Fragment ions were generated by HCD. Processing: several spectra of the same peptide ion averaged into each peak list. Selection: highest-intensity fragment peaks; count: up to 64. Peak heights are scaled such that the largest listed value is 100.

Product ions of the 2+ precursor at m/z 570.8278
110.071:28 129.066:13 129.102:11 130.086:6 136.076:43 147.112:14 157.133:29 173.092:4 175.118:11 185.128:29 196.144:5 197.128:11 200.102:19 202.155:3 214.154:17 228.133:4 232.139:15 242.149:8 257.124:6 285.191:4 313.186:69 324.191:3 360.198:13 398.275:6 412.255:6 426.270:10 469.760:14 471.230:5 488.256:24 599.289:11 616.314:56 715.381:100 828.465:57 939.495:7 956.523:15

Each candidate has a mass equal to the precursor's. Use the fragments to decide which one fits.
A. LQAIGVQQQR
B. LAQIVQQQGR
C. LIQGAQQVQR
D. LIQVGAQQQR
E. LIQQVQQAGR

The peptide is LAQIVQQQGR (B). Counting the matched b and y ions gives 6 for A, 11 for B, 2 for C, 1 for D and 2 for E.

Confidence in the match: high, 99%
Identified fragments: 715.381 is y6, 313.186 is b3, 828.465 is y7, 616.314 is y5, 185.128 is b2, 157.133 is a2, 488.256 is y4, 200.102 is internal AQ, 214.154 is internal QI-CO, 956.523 is y8, 232.139 is y2, 360.198 is y3, 599.289 is y5-NH3, 175.118 is y1, 426.270 is b4, 242.149 is internal QI, 939.495 is y8-NH3, 412.255 is internal AQIV, 257.124 is internal QQ, 398.275 is a4, 471.230 is y4-NH3, 228.133 is internal VQ, 285.191 is a3